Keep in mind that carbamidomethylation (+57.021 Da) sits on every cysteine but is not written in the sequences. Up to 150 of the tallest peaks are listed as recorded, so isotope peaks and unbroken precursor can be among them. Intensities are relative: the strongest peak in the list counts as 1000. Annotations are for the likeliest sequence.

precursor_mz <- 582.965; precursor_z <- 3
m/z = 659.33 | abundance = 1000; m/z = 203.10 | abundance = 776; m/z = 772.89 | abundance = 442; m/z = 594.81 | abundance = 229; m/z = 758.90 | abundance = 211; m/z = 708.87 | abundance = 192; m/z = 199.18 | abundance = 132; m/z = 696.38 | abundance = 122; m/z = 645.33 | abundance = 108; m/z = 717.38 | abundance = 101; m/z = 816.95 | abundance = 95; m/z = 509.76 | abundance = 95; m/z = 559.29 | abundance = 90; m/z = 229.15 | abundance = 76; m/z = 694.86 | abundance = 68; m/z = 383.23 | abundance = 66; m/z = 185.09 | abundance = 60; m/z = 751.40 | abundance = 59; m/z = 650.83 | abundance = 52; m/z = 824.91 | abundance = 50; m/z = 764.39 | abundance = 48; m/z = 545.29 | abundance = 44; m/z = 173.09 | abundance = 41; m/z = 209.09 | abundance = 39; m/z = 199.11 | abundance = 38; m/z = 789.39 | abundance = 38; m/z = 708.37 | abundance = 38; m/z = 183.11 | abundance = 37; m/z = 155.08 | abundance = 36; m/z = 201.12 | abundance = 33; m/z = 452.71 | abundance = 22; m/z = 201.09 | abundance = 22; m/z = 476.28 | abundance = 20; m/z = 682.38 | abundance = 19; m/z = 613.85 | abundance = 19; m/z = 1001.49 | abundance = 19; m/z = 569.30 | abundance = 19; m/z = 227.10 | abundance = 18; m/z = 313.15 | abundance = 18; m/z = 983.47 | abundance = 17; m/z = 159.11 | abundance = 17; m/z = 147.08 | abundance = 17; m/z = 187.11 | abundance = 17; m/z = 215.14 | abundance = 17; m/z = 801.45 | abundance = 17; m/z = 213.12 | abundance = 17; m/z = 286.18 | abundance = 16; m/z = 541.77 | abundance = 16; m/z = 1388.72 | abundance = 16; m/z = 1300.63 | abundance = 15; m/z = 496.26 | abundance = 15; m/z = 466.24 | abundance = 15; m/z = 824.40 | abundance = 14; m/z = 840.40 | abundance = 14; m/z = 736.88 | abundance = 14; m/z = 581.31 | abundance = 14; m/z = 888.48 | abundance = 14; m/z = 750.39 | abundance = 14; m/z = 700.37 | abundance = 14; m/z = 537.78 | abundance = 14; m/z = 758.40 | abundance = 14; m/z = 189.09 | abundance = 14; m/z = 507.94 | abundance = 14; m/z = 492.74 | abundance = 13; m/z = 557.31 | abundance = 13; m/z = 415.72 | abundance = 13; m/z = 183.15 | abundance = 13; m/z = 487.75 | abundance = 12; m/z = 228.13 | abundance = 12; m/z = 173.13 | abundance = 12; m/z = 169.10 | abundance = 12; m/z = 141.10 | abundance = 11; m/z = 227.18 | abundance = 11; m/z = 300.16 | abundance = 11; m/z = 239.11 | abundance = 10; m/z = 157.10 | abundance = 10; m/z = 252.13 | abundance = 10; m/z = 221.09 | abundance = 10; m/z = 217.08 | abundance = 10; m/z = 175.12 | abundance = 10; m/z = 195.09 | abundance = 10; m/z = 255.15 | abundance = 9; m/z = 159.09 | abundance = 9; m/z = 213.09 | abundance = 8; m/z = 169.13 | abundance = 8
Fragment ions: [(203.10, "y2"), (415.72, "b6^2"), (466.24, "b7^2"), (509.76, "b8^2"), (559.29, "b9^2"), (594.81, "b10^2"), (659.33, "b11^2"), (708.87, "b12^2"), (772.89, "b13^2"), (185.09, "y2-H2O"), (313.15, "y3-H2O"), (1001.49, "b8-NH3"), (1300.63, "b11-NH3"), (764.39, "b13-NH3^2"), (159.11, "int SV-CO"), (169.10, "int SV-H2O"), (173.09, "int AE-CO"), (187.11, "int SV"), (189.09, "int TS"), (201.09, "int AE"), (228.13, "int VQ"), (300.16, "int VAE"), (159.09, "W immonium")]
Potential peptides:
1) RRETWTTSVAEVQPS (98%)
Modified residues: none
Explained intensity: 61%
Bonds covered: 8 of 14
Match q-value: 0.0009
From protein: Prothrombin (F2, P00735)
Residues: 510-524
Organism: Bos taurus
Order taken from the database: R1-T6, P14-S15

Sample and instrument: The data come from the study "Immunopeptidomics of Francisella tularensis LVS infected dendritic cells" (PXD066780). MHC-II (I-Ab) complexes were immunoprecipitated with Y-3P antibody, acid-eluted and cleaned by SCX and C18 solid-phase extraction. Bacterial pellets were lysed in SDC and digested with Lys-C/trypsin. Nano-LC C18 reversed phase with positive-mode HCD DDA on a Q Exactive. The experiment did not involve protease digestion of the sample. Instrument | Q Exactive.